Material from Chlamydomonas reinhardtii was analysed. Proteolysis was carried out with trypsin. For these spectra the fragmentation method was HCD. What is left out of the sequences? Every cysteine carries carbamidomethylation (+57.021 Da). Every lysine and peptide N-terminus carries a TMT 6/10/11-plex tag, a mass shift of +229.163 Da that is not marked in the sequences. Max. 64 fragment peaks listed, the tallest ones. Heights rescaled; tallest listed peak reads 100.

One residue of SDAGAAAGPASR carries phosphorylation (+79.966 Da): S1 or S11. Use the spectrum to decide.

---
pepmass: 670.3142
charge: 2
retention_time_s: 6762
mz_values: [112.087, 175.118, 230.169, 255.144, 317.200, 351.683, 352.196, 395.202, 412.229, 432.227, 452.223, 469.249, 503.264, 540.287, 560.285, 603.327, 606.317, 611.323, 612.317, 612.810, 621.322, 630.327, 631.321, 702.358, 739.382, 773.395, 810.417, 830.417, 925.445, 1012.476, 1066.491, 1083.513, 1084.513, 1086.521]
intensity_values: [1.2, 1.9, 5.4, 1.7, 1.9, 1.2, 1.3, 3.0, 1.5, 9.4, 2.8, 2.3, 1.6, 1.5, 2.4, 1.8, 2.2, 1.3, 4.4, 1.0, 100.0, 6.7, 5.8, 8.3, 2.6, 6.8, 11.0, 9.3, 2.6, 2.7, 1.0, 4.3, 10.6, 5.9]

Modified at S11: SDAGAAAGPAS(ph)R. There is a fit between b2+ at 432.227, b6+ at 702.358 and b8+ at 830.417 and S11, and none between b2+ at 432.227, b6+ at 702.358 and b8+ at 830.417 and S1.

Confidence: 0.99
Peak assignments: 175.118 y1+, 317.200 b1+, 432.227 b2+, 503.264 b3+, 560.285 b4+, 631.321 b5+, 702.358 b6+, 773.395 b7+, 830.417 b8+, 412.229 y4-H3PO4+, 469.249 y5-H3PO4+, 540.287 y6-H3PO4+, 611.323 y7-H3PO4+, 739.382 y9-H3PO4+, 810.417 y10-H3PO4+, 925.445 y11-H3PO4+, 603.327 a5+, 621.322 prec-H3PO4++, 112.087 immonium R-NH3, 230.169 cleaved tag